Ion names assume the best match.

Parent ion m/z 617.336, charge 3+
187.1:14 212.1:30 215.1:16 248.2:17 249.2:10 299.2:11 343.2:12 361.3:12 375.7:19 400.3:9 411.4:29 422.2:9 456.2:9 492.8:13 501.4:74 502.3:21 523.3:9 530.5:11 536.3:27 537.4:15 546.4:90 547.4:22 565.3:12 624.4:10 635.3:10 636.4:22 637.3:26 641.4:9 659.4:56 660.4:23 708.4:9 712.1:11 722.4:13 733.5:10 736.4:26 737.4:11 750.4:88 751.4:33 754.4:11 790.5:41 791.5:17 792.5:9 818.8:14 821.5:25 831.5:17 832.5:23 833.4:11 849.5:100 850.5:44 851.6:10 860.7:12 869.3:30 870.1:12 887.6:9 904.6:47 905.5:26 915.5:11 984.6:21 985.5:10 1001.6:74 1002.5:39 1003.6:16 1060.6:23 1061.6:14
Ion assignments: 248.2 [y2]; 361.3 [y3]; 546.4 [y5]; 659.4 [y6]; 790.5 [y7]; 904.6 [y8]; 1001.6 [y9]; 501.4 [y9++]; 712.1 [y13++]; 818.8 [y15++]; 869.3 [y16++]; 215.1 [b2]; 565.3 [b5]; 636.4 [b6]; 750.4 [b7]; 375.7 [b7++]; 849.5 [b8]; 1060.6 [b10]; 984.6 [y9-NH3]; 831.5 [b8-H2O]; 736.4 [b14-H2O++]; 187.1 [a2]; 400.3 [a4]; 722.4 [a7]; 660.4 [y6 13C]; 751.4 [b7 13C]; 791.5 [y7 13C]; 850.5 [b8 13C]; 905.5 [y8 13C]; 985.5 [y9-NH3 13C]; 1002.5 [y9 13C]; 1061.6 [b10 13C]
Top candidate: ITVNHANVPNMLGQITK 99%
PTMs: none | Order not fixed by the main ion series: V3-N4, G13-Q14, T16-K17

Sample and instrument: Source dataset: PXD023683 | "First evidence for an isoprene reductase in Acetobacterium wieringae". Experimental condition: organism: enrichment culture (Acetobacterium wieringae and Comamonas sp.); material: cells; medium: H2/bicarbonate minimal medium; treatment: isoprene; time: 10 days. Cleavage enzyme: trypsin. Precursors were fragmented using HCD; instrument: Orbitrap Fusion Lumos. Fragments were measured at unit resolution, so match them within 0.5 m/z.